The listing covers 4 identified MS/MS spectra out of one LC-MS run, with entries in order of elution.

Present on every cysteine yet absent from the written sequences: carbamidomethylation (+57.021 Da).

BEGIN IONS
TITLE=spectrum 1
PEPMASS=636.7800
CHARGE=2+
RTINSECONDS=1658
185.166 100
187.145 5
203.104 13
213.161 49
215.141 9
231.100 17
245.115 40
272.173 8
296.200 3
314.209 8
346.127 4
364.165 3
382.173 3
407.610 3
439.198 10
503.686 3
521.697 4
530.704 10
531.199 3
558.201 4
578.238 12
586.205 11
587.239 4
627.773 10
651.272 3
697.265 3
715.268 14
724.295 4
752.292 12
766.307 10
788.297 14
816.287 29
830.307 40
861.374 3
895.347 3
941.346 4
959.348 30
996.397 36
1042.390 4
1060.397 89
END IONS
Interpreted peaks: y(2) = 245.12, y(3) = 382.17, y(4) = 439.20, y(6) = 715.27, y(7) = 830.31, y(8) = 959.35, y(9) = 1060.40, y(9)++ = 530.70, y(10)++ = 587.24, b(2) = 213.16, b(3) = 314.21, y(3)-H2O = 364.17, y(6)-H2O = 697.27, y(7)-CH4SO = 766.31, y(8)-CH4SO = 895.35, y(8)-H2O = 941.35, y(9)-CH4SO = 996.40, y(9)-H2O = 1042.39, y(9)-H2O++ = 521.70, y(10)-H2O++ = 578.24, b(3)-H2O = 296.20, a(2) = 185.17, prec-H2O++ = 627.77, int. LT-CO = 187.15, int. TE-CO = 203.10, int. LT = 215.14, int. TE = 231.10, int. TED = 346.13
Top hit: VLTEDEM[+15.9949]GHPE
Confidence: 0.99
Monoisotopic mass: 1271.5340 Da | Taxon: Homo sapiens

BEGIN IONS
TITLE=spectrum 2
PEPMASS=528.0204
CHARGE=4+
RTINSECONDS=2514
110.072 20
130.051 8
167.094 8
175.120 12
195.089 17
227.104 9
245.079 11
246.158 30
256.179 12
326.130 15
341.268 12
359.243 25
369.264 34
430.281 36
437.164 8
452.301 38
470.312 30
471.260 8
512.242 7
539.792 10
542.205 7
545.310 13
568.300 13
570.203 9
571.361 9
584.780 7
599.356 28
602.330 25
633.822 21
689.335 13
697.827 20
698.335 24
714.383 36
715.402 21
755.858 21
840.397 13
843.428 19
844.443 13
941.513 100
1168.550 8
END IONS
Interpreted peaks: y(1) = 175.12, y(2) = 246.16, y(3) = 359.24, y(4) = 430.28, y(5) = 545.31, y(6) = 602.33, y(9) = 941.51, y(9)++ = 471.26, y(10)++ = 539.79, y(11)++ = 568.30, y(12)++ = 633.82, y(14)++ = 755.86, b(2) = 256.18, b(3) = 369.26, b(4) = 470.31, b(5) = 599.36, b(6) = 714.38, b(7) = 843.43, b(10) = 1168.55, b(10)++ = 584.78, b(12)++ = 697.83, b(15)++ = 840.40, y(13)-H2O++ = 689.34, b(4)-H2O = 452.30, a(3) = 341.27, a(5) = 571.36, int. GH-CO = 167.09, int. GH = 195.09, int. PE = 227.10, int. ED = 245.08, int. MGH = 326.13, int. PEIGD = 512.24, immonium H = 110.07, b(12)++ isotope = 698.34
Top hit: RVLTEDEMGHPEIGDAIAR
Confidence: 0.99
Monoisotopic mass: 2108.0321 Da | Taxon: Homo sapiens

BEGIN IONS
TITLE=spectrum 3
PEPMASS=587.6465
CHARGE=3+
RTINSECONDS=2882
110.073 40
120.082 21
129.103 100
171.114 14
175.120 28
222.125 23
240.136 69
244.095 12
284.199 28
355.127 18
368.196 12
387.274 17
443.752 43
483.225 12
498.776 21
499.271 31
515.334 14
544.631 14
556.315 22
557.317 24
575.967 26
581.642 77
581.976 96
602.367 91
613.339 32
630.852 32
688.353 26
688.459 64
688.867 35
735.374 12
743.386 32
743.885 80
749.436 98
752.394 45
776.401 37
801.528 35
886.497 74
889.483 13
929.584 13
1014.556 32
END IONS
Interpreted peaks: y(1) = 175.12, y(3) = 387.27, y(4) = 515.33, y(5) = 602.37, y(6) = 749.44, y(7) = 886.50, y(7)++ = 443.75, y(8) = 1014.56, y(9)++ = 557.32, y(10)++ = 630.85, y(12)++ = 752.39, y(13)+++ = 544.63, y(8)-H2O++ = 498.78, y(8)-NH3++ = 499.27, y(12)-H2O++ = 743.39, y(12)-NH3++ = 743.89, b(2)-H2O = 240.14, b(3)-H2O = 368.20, b(4)-H2O = 483.23, b(12)-H2O++ = 735.37, prec-H2O+++ = 581.64, prec-NH3+++ = 581.98, int. QD = 244.10, immonium H = 110.07, immonium F = 120.08
Top hit: EKQDFVQHFSQIVR
Confidence: 0.99
Monoisotopic mass: 1759.9006 Da | Taxon: Homo sapiens

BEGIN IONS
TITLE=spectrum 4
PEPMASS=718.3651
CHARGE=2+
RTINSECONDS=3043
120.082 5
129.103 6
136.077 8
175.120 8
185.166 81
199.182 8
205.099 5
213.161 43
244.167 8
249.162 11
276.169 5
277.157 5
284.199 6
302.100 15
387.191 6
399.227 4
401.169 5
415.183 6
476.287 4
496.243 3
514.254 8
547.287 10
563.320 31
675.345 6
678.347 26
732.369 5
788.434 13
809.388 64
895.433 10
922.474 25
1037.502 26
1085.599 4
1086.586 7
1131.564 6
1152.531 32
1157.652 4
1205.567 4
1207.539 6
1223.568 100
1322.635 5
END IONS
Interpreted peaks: y(1) = 175.12, y(2) = 276.17, y(4) = 476.29, y(5) = 563.32, y(6) = 678.35, y(7) = 809.39, y(8) = 922.47, y(9) = 1037.50, y(10) = 1152.53, y(11) = 1223.57, y(12) = 1322.64, b(2) = 213.16, b(3) = 284.20, b(4) = 399.23, b(5) = 514.25, y(11)-H2O = 1205.57, b(5)-H2O = 496.24, a(2) = 185.17, int. ADD = 302.10, int. VADD = 401.17, int. ADDI = 415.18
Top hit: LVADDIMDSSLTR
Confidence: 0.99
Monoisotopic mass: 1434.7024 Da | Taxon: Homo sapiens

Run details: Sample from Homo sapiens. Fragmentation: HCD.